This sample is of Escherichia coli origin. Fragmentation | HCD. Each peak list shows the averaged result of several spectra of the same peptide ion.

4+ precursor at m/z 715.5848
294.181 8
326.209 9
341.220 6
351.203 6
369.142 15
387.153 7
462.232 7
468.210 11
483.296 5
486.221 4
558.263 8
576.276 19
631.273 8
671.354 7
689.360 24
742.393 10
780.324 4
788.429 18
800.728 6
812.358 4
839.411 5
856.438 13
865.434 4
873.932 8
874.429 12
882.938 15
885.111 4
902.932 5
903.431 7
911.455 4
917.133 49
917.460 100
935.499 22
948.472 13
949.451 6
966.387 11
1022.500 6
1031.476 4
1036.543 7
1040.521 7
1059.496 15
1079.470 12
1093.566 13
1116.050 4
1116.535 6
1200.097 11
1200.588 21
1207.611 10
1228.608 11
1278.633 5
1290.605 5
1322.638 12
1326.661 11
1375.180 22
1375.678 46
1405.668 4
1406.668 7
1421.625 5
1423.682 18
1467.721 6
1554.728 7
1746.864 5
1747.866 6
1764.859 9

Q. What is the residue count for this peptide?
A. 25 residues.

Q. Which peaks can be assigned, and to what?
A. y4+ (462.232), y5+ (576.276), y6+ (689.360), y7+ (788.429), y8+ (935.499), y9+ (1036.543), y10+ (1093.566), y11+ (1207.611), y12+ (1322.638), y13+ (1423.682), b3+ (387.153), b4+ (486.221), b6+ (780.324), b8+ (966.387), b9+ (1079.470), y5-H2O+ (558.263), y6-H2O+ (671.354), y13-H2O+ (1405.668), y13-NH3+ (1406.668), b3-H2O+ (369.142), b4-H2O+ (468.210), b5-H2O+ (631.273)

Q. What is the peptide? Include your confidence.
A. EQEVYMGEIPLM[Oxidation]TDNGTFVINGTER (probable, 90%) or EQEVYM[Oxidation]GEIPLMTDNGTFVINGTER (unlikely, 5%)
The fragments leave the site open.

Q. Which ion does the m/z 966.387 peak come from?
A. m/z 966.387 is identified as b8+, representing the first 8 residues (EQEVYMGE), charge 1+.

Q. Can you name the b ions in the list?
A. b3, b4, b6, b8 and b9.

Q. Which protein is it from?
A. DNA-directed RNA polymerase subunit beta (rpoB, P0A8V2), residues 119 to 143.

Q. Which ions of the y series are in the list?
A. y4, y5, y6, y7, y8, y9, y10, y11, y12 and y13.